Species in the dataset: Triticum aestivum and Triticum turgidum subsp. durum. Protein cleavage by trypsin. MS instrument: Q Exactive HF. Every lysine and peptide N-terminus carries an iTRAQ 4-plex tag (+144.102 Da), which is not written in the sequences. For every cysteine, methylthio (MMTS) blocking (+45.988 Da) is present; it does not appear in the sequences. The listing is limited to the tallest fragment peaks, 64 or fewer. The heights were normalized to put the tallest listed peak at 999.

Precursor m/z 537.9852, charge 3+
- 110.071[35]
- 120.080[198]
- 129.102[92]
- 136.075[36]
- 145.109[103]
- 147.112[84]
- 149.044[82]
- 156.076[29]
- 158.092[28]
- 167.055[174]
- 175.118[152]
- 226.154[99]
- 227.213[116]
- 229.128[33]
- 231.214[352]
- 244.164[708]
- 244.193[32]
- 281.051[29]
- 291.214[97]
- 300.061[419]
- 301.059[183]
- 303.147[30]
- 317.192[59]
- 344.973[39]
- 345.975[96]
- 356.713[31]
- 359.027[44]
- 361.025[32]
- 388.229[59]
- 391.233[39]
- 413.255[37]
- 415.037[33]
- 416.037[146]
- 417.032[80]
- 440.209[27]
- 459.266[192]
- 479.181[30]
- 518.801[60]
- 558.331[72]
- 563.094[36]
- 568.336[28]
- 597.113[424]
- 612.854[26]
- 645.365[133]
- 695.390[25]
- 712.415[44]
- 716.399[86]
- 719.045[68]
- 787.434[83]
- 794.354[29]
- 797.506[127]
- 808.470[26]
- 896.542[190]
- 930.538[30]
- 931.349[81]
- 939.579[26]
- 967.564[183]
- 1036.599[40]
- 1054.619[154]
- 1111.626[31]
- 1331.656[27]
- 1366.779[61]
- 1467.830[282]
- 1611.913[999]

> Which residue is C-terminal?
R, arginine.

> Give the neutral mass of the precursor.
From (m/z − 1.00728) × 3 we get 1610.934 Da.

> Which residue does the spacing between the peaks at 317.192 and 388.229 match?
The gap amounts to 71.037; the matching residue is alanine (A) at residue mass 71.037.

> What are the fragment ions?
145.109 [intact tag] | 158.092 [y1-NH3] | 175.118 [y1] | 229.128 [y2-NH3] | 317.192 [y3] | 356.713 [b6^2+] | 388.229 [y4] | 413.255 [b7^2+] | 459.266 [y5] | 518.801 [b10-H2O^2+] | 558.331 [y6] | 568.336 [b11-H2O^2+] | 612.854 [b12^2+] | 645.365 [y7] | 695.390 [b6-NH3] | 712.415 [b6] | 716.399 [y8] | 787.434 [y9] | 808.470 [b7-NH3] | 896.542 [b8] | 939.579 [a9] | 967.564 [b9] | 1036.599 [b10-H2O] | 1054.619 [b10] | 1111.626 [y13] | 1366.779 [b14]

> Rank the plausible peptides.
TVRPGGIAASVAAAAR
Probability correct: 0.99
Runners-up: none close

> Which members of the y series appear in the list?
y1, y3, y4, y5, y6, y7, y8, y9 and y13.

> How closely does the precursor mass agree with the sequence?
From the calculated m/z, 537.9852, an error of 0.0 ppm follows.

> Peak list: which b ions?
b6, b7, b8, b9, b10, b12 and b14.

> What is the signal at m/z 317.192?
The identity of the m/z 317.192 peak is y3: the last 3 residues (AAR), charge 1+.